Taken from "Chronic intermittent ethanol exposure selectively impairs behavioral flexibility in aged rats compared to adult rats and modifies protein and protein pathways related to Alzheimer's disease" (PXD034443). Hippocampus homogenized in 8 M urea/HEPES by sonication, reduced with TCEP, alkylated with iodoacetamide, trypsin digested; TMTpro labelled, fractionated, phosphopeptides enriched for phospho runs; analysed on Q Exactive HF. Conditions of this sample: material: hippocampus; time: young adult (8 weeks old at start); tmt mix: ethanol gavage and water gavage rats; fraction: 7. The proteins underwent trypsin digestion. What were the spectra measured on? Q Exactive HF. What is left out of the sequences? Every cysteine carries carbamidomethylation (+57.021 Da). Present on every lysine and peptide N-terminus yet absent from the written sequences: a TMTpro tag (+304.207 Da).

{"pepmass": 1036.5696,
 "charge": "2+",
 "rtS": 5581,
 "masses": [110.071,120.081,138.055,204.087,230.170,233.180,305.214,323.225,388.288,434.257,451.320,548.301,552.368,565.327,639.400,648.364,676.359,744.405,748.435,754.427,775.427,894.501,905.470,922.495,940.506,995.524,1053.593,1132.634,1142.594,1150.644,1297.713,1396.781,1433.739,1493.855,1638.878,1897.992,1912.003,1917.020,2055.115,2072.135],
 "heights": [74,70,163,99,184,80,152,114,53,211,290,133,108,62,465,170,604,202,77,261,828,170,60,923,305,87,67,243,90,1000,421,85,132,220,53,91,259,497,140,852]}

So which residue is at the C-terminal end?
Lysine [K].

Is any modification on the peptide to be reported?
No modifications to list.

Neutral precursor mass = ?
Neutral mass = 2 × (m/z − 1.00728) = 2071.125 Da.

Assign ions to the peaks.
mz,ion
451.320,y1 +K
552.368,y2 +T
639.400,y3 +S
754.427,y4 +D
940.506,y5 +W
1053.593,y6 +L
1150.644,y7 +P
1297.713,y8 +F
1396.781,y9 +V
1638.878,y11 +NQ
434.257,b1 +E
548.301,b2 +N
676.359,b3 +Q
775.427,b4 +V
922.495,b5 +F
1132.634,b7 +PL
1433.739,b9 +WD
905.470,b5-NH3
648.364,a3
894.501,a5
2072.135,precursor
120.081,imm F
305.214,intact tag

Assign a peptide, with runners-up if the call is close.
  ENQVFPLWDSTK, probability 99%

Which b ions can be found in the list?
b1, b2, b3, b4, b5, b7 and b9.